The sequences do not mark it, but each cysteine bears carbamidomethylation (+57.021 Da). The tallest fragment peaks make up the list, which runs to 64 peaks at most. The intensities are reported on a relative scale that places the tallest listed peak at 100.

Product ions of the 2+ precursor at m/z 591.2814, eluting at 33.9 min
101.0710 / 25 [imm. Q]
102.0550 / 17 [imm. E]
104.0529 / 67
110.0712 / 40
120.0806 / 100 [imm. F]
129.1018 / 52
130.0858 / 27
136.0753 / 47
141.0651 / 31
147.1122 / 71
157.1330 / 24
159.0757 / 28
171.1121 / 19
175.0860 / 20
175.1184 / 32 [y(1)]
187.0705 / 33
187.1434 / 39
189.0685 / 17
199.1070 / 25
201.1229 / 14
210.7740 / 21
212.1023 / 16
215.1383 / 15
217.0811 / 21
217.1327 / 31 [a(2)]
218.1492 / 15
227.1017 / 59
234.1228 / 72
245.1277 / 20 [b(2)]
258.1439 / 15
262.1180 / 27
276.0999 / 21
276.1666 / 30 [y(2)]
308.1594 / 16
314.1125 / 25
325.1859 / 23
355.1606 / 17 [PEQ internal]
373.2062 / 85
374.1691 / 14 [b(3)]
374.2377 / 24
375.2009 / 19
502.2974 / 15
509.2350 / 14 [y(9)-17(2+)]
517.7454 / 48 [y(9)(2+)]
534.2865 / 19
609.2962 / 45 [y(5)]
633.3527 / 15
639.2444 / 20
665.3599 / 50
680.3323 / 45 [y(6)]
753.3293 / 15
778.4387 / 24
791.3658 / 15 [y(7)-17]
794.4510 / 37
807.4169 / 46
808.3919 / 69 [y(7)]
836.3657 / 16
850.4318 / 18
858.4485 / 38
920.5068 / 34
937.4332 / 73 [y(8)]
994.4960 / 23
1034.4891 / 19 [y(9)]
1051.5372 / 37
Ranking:
1) FPEQAGFETR	very high
Molecular formula: C53H76N14O17; Calculated mass: 1180.5513 Da; Error: -2.6 ppm; Share of listed intensity explained: 30%; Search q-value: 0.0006; Observed mass: 1180.548 Da; Termini: one end was not made by the enzyme; Residues the ladder does not order: G6-E8

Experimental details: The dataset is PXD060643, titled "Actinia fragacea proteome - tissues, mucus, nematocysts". The sample analysed here came from Actinia fragacea. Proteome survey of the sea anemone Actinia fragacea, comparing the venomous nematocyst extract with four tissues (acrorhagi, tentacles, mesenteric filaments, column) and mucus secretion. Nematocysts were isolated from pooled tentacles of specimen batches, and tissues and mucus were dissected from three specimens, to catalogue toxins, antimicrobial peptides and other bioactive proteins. The peptides result from digestion with trypsin. Spectra from Q Exactive HF, fragmentation method HCD.